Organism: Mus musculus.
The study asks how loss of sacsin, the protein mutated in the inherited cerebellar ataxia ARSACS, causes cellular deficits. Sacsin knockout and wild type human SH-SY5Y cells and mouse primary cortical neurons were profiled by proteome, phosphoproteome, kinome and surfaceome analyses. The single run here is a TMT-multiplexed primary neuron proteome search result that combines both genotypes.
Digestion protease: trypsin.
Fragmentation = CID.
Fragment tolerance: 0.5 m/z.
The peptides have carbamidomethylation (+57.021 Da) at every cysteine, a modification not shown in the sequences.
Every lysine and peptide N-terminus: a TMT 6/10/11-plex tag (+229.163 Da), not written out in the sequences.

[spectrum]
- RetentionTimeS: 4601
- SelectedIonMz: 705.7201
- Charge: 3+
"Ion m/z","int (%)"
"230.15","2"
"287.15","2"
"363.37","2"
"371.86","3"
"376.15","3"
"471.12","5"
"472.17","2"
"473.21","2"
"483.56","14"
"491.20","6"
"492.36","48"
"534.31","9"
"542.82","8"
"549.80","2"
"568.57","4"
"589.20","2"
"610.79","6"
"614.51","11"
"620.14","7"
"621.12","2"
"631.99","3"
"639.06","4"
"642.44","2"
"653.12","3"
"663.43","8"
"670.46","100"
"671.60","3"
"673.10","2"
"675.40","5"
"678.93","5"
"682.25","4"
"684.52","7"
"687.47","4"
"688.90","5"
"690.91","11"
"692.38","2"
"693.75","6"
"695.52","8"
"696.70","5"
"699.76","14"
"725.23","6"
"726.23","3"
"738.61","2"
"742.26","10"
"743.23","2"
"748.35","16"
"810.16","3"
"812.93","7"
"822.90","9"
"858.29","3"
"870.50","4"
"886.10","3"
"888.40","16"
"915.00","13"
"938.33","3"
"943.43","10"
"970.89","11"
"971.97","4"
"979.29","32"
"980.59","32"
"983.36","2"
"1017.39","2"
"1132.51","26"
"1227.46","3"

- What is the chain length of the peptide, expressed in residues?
  It contains 15 residues.

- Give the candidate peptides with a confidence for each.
  GPSPASCMDQLPIKR
Confidence in the match: 0.98
Other possibilities: none

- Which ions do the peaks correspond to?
  y4 742.26; y4++ 371.86; y6++ 492.36; y7++ 549.80; y9++ 695.52; y12++ 822.90; y14++ 915.00; b1 287.15; b8 1017.39; b9 1132.51; b14++ 970.89; parent-H2O+++ 699.76; y4 M+1 743.23

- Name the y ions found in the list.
  y4, y6, y7, y9, y12 and y14.

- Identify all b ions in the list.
  b1, b8, b9 and b14.